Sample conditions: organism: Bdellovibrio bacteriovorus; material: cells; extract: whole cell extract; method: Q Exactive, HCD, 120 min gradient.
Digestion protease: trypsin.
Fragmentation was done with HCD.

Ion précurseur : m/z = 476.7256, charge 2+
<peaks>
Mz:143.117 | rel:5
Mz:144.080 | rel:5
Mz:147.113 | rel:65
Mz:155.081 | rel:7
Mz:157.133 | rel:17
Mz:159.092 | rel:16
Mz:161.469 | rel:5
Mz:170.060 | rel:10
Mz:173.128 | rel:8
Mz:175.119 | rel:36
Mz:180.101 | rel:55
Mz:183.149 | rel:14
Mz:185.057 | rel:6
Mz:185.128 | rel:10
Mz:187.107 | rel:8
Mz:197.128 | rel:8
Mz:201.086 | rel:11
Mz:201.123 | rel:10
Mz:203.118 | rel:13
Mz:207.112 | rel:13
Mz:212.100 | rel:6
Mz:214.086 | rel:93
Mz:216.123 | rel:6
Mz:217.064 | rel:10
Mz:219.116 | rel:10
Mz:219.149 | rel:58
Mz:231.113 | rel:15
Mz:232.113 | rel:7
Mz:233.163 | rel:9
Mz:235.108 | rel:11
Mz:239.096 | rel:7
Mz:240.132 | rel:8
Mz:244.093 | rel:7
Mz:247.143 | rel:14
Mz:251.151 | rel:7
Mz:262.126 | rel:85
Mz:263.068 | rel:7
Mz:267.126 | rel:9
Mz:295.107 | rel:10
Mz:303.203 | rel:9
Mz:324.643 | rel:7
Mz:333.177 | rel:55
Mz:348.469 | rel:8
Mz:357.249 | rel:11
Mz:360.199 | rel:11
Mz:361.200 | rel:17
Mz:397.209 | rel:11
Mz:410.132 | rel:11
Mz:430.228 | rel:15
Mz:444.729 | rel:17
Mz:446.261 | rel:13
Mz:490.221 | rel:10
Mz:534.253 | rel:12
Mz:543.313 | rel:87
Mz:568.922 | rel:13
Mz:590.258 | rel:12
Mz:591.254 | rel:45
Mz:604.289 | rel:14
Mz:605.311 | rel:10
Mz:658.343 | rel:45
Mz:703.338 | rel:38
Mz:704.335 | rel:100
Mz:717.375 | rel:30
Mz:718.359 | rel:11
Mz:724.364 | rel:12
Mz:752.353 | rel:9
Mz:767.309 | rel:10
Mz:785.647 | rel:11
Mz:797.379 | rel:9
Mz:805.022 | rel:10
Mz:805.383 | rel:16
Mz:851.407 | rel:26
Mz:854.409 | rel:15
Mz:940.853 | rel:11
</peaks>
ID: FM[Oxidation]DPIADK, 0.99
Chemical formula: C42H65N9O14S
Share of listed intensity explained: 24%
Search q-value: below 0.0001
Measured neutral mass: 951.437 Da
Order taken from the database: A6-D7
Matched peaks:
y5: 543.313
y1: 147.113
y3: 333.177
y6: 658.343
p-CH4SO 2+: 444.729
y7: 805.383
b2-CH4SO: 231.113
y4: 446.261
b3: 410.132
int(DPIA): 397.209
b2: 295.107